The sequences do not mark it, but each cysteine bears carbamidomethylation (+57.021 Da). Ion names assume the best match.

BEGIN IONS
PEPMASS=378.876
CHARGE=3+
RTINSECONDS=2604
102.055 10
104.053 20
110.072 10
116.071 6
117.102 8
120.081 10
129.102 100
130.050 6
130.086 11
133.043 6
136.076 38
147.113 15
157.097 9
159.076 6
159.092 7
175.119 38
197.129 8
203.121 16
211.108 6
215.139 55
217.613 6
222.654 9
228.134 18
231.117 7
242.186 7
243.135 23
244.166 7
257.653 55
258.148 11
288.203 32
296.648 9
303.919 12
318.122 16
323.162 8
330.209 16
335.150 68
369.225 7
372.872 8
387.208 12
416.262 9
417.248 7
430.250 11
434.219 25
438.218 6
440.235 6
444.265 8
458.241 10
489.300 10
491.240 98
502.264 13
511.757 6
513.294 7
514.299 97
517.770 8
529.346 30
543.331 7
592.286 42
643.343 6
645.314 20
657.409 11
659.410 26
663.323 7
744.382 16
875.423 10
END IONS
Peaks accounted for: y1 at 175.119, y2 at 335.150, y3 at 434.219, y3++ at 217.613, y4 at 491.240, y5 at 592.286, y5++ at 296.648, y6 at 663.323, b2 at 242.186, b5 at 543.331, y2-NH3 at 318.122, y6-H2O at 645.314, y6-H2O++ at 323.162, y7-H2O at 744.382, y8-H2O at 875.423, y8-H2O++ at 438.218, y9-H2O++ at 502.264, b4-NH3++ at 228.134, parent-H2O+++ at 372.872, int KMVA at 430.250, imm M at 104.053, imm C(cam) at 133.043
Candidate peptides:
* IKMVATGVCR (98%)
Molecular formula: C47H87N15O13S2
Theoretical neutral mass: 1133.6049 Da
Bonds covered: 7 of 9
Protein: Alcohol dehydrogenase 1 (Adh1, P00329)
Location: 39-48
Organism: Mus musculus
Measured neutral mass: 1133.606 Da
Residues the ladder does not order: I1-K2, M3-V4

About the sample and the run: Sample organism: Mus musculus. Sample conditions: genotype: wild type; health: healthy. Proteolysis: trypsin. The measurements used Q Exactive HF-X as the mass spectrometer and HCD for fragmentation.